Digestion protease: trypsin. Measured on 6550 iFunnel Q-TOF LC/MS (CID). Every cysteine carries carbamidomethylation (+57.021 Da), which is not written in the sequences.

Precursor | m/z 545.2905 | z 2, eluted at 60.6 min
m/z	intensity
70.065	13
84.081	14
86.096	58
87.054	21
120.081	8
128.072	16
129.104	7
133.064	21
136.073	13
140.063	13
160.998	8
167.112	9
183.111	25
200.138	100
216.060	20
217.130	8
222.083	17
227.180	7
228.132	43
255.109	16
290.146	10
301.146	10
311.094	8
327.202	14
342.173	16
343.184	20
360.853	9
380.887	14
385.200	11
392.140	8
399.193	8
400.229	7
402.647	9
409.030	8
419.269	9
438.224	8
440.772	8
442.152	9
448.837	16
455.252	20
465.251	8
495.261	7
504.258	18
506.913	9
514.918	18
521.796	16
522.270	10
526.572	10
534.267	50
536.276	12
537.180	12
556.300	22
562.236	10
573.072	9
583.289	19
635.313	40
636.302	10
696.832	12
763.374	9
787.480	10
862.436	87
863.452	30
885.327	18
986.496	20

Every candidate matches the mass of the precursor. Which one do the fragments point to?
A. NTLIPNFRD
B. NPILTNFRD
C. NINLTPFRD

Option C.

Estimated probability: 95%
Fragment matches: 70.065 imm(P) | 86.096 imm(L/I) | 87.054 a1 | 120.081 imm(F) | 200.138 a2 | 228.132 b2 | 290.146 y2 | 342.173 b3 | 438.224 b4-NH3 | 455.252 b4 | 534.267 y4 | 536.276 precursor-H2O++ | 556.300 b5 | 635.313 y5 | 862.436 y7